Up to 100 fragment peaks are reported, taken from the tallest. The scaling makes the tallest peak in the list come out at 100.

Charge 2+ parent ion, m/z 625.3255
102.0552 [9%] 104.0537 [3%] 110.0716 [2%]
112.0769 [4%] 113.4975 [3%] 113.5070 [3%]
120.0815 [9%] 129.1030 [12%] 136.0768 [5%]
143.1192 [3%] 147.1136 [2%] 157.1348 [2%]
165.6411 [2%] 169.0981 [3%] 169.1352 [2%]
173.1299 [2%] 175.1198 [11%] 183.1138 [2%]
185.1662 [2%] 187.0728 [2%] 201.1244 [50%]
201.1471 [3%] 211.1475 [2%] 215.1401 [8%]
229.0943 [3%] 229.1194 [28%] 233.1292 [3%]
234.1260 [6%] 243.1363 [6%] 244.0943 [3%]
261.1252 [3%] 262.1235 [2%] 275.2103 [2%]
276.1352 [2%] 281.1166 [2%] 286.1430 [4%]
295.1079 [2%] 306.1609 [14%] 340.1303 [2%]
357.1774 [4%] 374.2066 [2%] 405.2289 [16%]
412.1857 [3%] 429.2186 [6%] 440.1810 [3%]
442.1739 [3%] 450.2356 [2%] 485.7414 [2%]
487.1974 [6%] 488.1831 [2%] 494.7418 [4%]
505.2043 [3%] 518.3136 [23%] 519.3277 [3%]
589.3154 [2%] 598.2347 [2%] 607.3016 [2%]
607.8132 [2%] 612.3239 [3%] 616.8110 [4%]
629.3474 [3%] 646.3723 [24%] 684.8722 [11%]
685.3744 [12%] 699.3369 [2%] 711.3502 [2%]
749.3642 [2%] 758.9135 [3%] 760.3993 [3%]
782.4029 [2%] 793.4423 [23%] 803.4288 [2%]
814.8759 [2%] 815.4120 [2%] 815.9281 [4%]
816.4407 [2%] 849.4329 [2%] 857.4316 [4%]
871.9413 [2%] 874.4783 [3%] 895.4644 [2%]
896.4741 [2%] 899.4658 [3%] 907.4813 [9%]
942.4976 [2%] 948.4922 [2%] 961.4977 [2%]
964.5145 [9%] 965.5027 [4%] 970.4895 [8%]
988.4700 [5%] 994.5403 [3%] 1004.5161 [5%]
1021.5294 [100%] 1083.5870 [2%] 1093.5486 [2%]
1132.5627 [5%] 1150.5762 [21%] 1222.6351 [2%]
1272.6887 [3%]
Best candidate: VEGGNFQLVMR
Conf.: very strong, 99%
Modifications: none
Formula: C54H88N16O16S
Calculated monoisotopic mass: 1248.6285 Da
Bonds covered: 10 of 10
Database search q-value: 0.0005
From protein: UPF0251 protein SAMN02745219_01049 (SAMN02745219_01049, A0A1M6DY21)
Residues: 89-99
Observed mass: 1248.636 Da
What each peak is: 102.0552 [imm. E]; 104.0537 [imm. M]; 120.0815 [imm. F]; 175.1198 [y1]; 187.0728 [internal-EG]; 201.1244 [a2]; 229.0943 [internal-GGN]; 229.1194 [b2]; 244.0943 [internal-EGG]; 276.1352 [internal-FQ]; 286.1430 [b3]; 306.1609 [y2]; 405.2289 [y3]; 440.1810 [b5-NH3]; 518.3136 [y4]; 616.8110 [parent-NH3++]; 629.3474 [y5-NH3]; 646.3723 [y5]; 793.4423 [y6]; 907.4813 [y7]; 964.5145 [y8]; 1021.5294 [y9]; 1132.5627 [y10-H2O]; 1150.5762 [y10]

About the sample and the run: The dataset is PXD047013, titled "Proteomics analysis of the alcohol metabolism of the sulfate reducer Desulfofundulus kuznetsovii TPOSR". Species: Desulfofundulus sp. TPOSR. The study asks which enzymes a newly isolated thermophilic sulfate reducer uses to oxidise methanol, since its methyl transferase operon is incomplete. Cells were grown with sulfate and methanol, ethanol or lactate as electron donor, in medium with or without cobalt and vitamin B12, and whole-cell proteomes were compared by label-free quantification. Experimental condition: strain: TPOSR (DSM 110707); genome: GCF_011393055.1; material: cells; treatment: methanol (20 mM) as electron donor; time: mid-exponential phase. enzyme=trypsin. MS instrument: Orbitrap Exploris 480 | fragmentation: HCD.